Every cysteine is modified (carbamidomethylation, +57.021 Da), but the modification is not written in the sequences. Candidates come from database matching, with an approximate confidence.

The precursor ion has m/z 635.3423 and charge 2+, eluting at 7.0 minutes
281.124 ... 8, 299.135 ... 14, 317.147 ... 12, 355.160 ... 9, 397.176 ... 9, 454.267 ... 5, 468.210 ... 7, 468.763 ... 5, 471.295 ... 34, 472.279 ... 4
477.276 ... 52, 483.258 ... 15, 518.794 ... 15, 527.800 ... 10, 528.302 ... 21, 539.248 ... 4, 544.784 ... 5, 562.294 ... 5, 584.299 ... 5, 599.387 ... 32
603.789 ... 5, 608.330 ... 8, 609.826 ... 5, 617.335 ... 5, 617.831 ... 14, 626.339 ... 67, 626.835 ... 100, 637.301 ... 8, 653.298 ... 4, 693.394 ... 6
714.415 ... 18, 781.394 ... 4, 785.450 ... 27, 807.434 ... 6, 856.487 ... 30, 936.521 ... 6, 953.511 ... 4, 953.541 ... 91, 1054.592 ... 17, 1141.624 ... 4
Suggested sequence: QSTPAADKPLNK
Confidence: 0.99
Other possibilities: n/a
PTMs: none; Formula: C54H92N16O19; Monoisotopic mass: 1268.6725 Da; Precursor mass error: -1.9 ppm; Intensity explained: 85%; Bond coverage: 9 of 11; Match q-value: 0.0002
Peak identities:
299.135,b3-H2O
317.147,b3
355.160,internal-PAAD
397.176,b4-NH3
454.267,y4-NH3
468.210,b5-NH3
468.763,y9-NH3²⁺
471.295,y4
477.276,y9²⁺
483.258,internal-PAADK
518.794,y10-H2O²⁺
527.800,y10²⁺
539.248,b6-NH3
562.294,b11²⁺
599.387,y5
626.339,parent-H2O²⁺
626.835,parent-NH3²⁺
653.298,b7-H2O
714.415,y6
781.394,b8-H2O
785.450,y7
856.487,y8
936.521,y9-NH3
953.541,y9
1054.592,y10
1141.624,y11

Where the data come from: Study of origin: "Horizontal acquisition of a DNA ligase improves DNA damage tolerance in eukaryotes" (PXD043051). Sample species: Adineta vaga. Experimental condition: material: whole animal soluble protein extract. Peptides were produced with trypsin as the protease. Mass spectrometer used: timsTOF Pro.